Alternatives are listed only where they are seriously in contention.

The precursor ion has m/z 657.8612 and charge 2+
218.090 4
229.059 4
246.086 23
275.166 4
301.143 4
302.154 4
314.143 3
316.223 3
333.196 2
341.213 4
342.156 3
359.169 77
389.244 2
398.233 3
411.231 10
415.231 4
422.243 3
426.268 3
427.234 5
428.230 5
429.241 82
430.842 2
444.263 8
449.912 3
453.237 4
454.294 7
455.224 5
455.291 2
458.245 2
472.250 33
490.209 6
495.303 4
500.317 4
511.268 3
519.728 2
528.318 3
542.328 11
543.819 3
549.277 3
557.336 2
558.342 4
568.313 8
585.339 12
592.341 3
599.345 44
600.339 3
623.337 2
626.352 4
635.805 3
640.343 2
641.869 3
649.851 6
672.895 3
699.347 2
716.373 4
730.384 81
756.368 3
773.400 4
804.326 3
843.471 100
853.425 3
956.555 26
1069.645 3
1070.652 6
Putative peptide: MNLLIMGLPGAGK
Reliability: confident, 99%
Other candidates: none close
Molecular formula: C58H103N15O15S2; Calculated monoisotopic mass: 1313.7199 Da; Precursor mass error: -9.2 ppm; Explained intensity: 80%; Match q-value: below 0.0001; Measured neutral mass: 1313.708 Da; Order not fixed by the main ion series: P9-G10, A11-K13
Marked peaks:
218.090 4 a2
229.059 4 b2-NH3
246.086 23 b2
275.166 4 y3
301.143 4 unassigned
302.154 4 unassigned
314.143 3 unassigned
316.223 3 unassigned
333.196 2 unassigned
341.213 4 internal NLL
342.156 3 unassigned
359.169 77 b3
389.244 2 unassigned
398.233 3 unassigned
411.231 10 unassigned
415.231 4 internal LIMG
422.243 3 y9^2
426.268 3 unassigned
427.234 5 unassigned
428.230 5 unassigned
429.241 82 y5
430.842 2 unassigned
444.263 8 a4
449.912 3 unassigned
453.237 4 unassigned
454.294 7 unassigned
455.224 5 b4-NH3
455.291 2 unassigned
458.245 2 unassigned
472.250 33 b4
490.209 6 unassigned
495.303 4 unassigned
500.317 4 unassigned
511.268 3 unassigned
519.728 2 unassigned
528.318 3 unassigned
542.328 11 y6
543.819 3 unassigned
549.277 3 unassigned
557.336 2 unassigned
558.342 4 unassigned
568.313 8 b5-NH3
585.339 12 b5
592.341 3 y12^2
599.345 44 y7
600.339 3 unassigned
623.337 2 unassigned
626.352 4 unassigned
635.805 3 unassigned
640.343 2 unassigned
641.869 3 unassigned
649.851 6 unassigned
672.895 3 unassigned
699.347 2 b6-NH3
716.373 4 b6
730.384 81 y8
756.368 3 b7-NH3
773.400 4 b7
804.326 3 unassigned
843.471 100 y9
853.425 3 unassigned
956.555 26 y10
1069.645 3 y11
1070.652 6 unassigned

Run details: Proteolysis was carried out with trypsin.